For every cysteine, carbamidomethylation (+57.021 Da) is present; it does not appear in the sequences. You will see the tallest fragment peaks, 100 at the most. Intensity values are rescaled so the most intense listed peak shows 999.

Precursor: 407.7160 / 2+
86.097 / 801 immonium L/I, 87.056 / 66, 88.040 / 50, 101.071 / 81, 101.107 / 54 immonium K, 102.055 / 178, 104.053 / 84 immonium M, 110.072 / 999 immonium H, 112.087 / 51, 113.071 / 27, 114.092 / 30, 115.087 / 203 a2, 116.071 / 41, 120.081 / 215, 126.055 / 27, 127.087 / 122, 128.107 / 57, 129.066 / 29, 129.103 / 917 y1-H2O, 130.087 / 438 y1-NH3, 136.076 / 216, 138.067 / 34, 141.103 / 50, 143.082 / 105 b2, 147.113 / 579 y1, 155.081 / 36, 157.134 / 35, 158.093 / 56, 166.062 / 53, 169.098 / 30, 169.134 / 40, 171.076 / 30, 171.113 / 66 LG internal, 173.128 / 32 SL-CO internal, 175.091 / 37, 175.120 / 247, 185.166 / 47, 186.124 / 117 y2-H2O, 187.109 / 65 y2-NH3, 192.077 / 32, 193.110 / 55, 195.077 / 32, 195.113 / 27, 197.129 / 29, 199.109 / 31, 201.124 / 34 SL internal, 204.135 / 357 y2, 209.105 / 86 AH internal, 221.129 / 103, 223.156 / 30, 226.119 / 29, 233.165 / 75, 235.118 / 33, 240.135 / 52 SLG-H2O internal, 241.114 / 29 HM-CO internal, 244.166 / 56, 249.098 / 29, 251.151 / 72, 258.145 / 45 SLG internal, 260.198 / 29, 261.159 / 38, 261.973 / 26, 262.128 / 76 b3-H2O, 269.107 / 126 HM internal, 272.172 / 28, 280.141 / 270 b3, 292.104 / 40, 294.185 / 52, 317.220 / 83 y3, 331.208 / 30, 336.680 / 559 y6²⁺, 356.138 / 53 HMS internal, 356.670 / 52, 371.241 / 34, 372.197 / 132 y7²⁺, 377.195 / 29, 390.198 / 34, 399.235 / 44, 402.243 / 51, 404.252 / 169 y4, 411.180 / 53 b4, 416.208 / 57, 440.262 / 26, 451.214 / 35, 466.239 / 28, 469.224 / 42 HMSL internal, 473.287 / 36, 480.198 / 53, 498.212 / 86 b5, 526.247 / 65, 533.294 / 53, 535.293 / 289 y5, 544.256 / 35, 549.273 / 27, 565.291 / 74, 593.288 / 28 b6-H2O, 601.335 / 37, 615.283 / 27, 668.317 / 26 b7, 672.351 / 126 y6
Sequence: AAHMSLGK
ID confidence: high
Not ruled out: nothing close
Calculated monoisotopic mass: 813.4167 Da
Explained intensity: 67%
Backbone bonds with an ion: 7 of 7
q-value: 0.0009
Cleavage: one end was not made by the enzyme

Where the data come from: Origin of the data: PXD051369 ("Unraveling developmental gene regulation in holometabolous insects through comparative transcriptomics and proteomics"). The analysed material came from Bombyx mori. Recorded for this sample: material: whole animal; time: pupa, day 3 post-pupation; stage: pupa. The digesting enzyme was trypsin. Tandem mass spectra were obtained on Orbitrap Exploris 480 by means of HCD fragmentation.